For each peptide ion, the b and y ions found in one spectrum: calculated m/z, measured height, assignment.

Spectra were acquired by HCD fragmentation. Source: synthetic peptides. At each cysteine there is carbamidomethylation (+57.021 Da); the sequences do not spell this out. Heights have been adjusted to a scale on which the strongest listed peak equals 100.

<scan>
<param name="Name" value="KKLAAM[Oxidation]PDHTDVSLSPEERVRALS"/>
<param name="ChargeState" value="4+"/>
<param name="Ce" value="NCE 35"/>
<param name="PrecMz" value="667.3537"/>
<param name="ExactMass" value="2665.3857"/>
<productMz>129.10 1004.51 110.07 721.90 898.47 779.42 829.94 670.01 415.75 871.47 672.37 599.31 257.20 106.05 572.31 351.22 804.07 528.79 955.98 628.85 370.28 545.34</productMz>
<abundance>100 36 36 34 34 27 26 19 18 16 16 12 9 8 7 5 5 5 4 4 3 3</abundance>
<ann>"b2 2+" "y18 2+" "H immonium" "y13 2+" "y16 2+" "y14 2+" "y15 2+" "y18 3+" "y7 2+" "b8" "y12 2+" "y16 3+" "b2" "y1" "y10 2+" "y6 2+" "y22 3+" "y9 2+" "y17 2+" "y11 2+" "b3" "y5"</ann>
</scan>

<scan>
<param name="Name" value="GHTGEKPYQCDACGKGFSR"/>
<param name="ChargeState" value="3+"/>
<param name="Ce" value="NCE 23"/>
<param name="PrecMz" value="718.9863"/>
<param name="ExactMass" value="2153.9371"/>
<productMz>980.94 930.41 195.09 773.33 837.38 441.72 296.14 637.27 482.20 672.79 901.90 882.43 1157.48 651.36 610.29</productMz>
<abundance>100 46 45 34 20 19 15 14 11 11 10 10 10 10 9</abundance>
<ann>"y17 2+" "y16 2+" "b2" "y13 2+" "y14 2+" "y8 2+" "b3" "b11 2+" "b5" "b12 2+" "y15 2+" "y8" "y10" "y6" "b6"</ann>
</scan>

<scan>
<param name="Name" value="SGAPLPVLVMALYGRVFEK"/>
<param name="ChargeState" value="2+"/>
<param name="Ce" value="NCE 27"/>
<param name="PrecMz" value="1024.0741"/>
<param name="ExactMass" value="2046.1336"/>
<productMz>811.46 1621.91 916.53 1213.64 426.23 980.56 313.15 1312.71 1312.73 735.41 1011.56 1082.60 1425.79 147.11 622.36 834.51 1525.86 1771.99 952.05 1524.86 898.48</productMz>
<abundance>100 81 76 42 31 30 29 28 28 27 23 22 22 21 15 15 14 13 13 13 11</abundance>
<ann>"y14 2+" "y14" "y16 2+" "y10" "b5" "y18 2+" "b4" "y11" "b13" "y6" "y8" "y9" "y12" "y1" "b7" "b9" "b15" "b17" "y17 2+" "y13" "y7"</ann>
</scan>

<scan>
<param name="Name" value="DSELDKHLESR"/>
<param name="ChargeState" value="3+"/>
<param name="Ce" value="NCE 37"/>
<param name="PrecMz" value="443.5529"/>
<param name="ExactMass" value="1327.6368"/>
<productMz>504.28 641.34 262.15 321.17 391.19 385.22 499.27 442.73 175.12 203.07 884.46 769.43 563.80 332.11 607.31 997.54 252.64 445.19</productMz>
<abundance>100 96 72 71 50 22 20 20 17 16 15 15 5 3 3 2 1 1</abundance>
<ann>"y4" "y5" "y2" "y5 2+" "y3" "y6 2+" "y8 2+" "y7 2+" "y1" "b2" "y7" "y6" "y9 2+" "b3" "y10 2+" "y8" "y4 2+" "b4"</ann>
</scan>

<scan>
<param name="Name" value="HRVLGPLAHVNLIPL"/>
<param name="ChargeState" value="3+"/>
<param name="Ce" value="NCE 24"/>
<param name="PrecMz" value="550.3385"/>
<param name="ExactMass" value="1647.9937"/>
<productMz>229.15 710.93 654.39 597.85 540.82 132.10 491.29 844.52 342.24 403.25 506.32 981.57 759.46 294.17 387.24</productMz>
<abundance>100 89 54 9 5 4 3 1 1 1 1 1 1 1 1</abundance>
<ann>"y2" "b13 2+" "b12 2+" "b11 2+" "b10 2+" "y1" "b9 2+" "b8" "y3" "y7 2+" "b4" "b9" "b14 2+" "b2" "b7 2+"</ann>
</scan>

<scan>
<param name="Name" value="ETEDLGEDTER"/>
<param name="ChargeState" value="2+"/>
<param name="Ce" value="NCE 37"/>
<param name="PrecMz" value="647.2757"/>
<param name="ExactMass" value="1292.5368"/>
<productMz>706.30 405.21 819.38 934.41 520.24 175.12 1063.45 649.28 231.10 304.16 475.17 1164.50 410.20 360.14 645.27 588.25</productMz>
<abundance>100 36 34 24 23 20 13 12 12 5 3 1 1 1 1 1</abundance>
<ann>"y6" "y3" "y7" "y8" "y4" "y1" "y9" "y5" "b2" "y2" "b4" "y10" "y7 2+" "b3" "b6" "b5"</ann>
</scan>